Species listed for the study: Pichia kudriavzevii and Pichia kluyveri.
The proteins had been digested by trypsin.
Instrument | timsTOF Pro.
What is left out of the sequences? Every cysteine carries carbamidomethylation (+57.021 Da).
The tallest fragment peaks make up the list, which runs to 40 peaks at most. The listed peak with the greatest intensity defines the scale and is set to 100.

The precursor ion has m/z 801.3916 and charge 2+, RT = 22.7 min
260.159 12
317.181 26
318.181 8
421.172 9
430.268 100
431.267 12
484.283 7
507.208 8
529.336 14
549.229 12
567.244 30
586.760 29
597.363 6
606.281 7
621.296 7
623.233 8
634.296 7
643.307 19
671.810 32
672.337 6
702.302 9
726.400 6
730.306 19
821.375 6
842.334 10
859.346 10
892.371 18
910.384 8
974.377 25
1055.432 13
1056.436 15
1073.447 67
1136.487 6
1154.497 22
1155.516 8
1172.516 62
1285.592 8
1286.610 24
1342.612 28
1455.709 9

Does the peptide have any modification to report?
No, nothing to report.

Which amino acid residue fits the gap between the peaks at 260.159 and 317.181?
That is a gap of 57.022, so it matches glycine (G) (residue mass 57.021).

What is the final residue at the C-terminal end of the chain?
Q, glutamine.

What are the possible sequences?
YSTSQYEDVVIGIQ 0.99

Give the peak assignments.
260.159 (y2) | 317.181 (y3) | 421.172 (b4-H2O) | 430.268 (y4) | 507.208 (internal YEDV) | 529.336 (y5) | 549.229 (b5-H2O) | 567.244 (b5) | 726.400 (y7-NH3) | 730.306 (b6) | 842.334 (b7-NH3) | 859.346 (b7) | 974.377 (b8) | 1055.432 (b9-H2O) | 1056.436 (b9-H2O M+1) | 1073.447 (b9) | 1154.497 (b10-H2O) | 1172.516 (b10) | 1285.592 (b11) | 1342.612 (b12) | 1455.709 (b13)

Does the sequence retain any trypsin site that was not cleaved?
None were missed.